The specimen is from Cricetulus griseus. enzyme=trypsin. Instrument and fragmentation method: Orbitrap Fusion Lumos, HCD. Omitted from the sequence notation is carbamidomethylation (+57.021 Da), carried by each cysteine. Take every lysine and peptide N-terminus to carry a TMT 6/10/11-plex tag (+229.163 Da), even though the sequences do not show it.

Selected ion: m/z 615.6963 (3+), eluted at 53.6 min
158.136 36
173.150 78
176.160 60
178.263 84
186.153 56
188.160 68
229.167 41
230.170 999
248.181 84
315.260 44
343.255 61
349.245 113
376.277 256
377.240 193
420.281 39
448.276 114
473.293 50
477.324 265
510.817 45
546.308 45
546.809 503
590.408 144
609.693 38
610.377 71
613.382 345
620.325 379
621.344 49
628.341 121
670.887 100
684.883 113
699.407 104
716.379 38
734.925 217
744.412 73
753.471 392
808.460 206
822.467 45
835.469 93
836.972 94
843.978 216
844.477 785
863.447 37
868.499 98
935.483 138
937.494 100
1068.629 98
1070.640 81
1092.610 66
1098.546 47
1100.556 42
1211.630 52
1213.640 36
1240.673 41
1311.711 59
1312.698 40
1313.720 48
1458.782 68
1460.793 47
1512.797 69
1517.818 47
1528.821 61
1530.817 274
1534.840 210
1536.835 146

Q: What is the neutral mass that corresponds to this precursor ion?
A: (m/z − 1.00728) × 3 = 1844.067 Da.

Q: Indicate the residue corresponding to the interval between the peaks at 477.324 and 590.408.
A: The separation is 113.084, consistent with leucine or isoleucine (L/I) at residue mass 113.084.

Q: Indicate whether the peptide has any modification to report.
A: None.

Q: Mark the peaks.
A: 230.170 [whole tag], 546.809 [b6 2+], 753.471 [y4], 620.325 [b4], 613.382 [y6 2+], 477.324 [y2], 376.277 [y1], 734.925 [y9 2+], 377.240 [b1], 590.408 [y3], 628.341 [b7 2+], 448.276 [b2], 349.245 [a1], 684.883 [b8 2+], 699.407 [y8 2+], 868.499 [y5], 1092.610 [b6], 473.293 [int(DK)], 420.281 [a2], 609.693 [precursor-H2O 3+]

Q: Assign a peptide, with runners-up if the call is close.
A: FAGDKDYLTK
Certainty: 99%
Not ruled out: none close

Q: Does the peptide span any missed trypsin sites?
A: Count: 1. Location: after K5.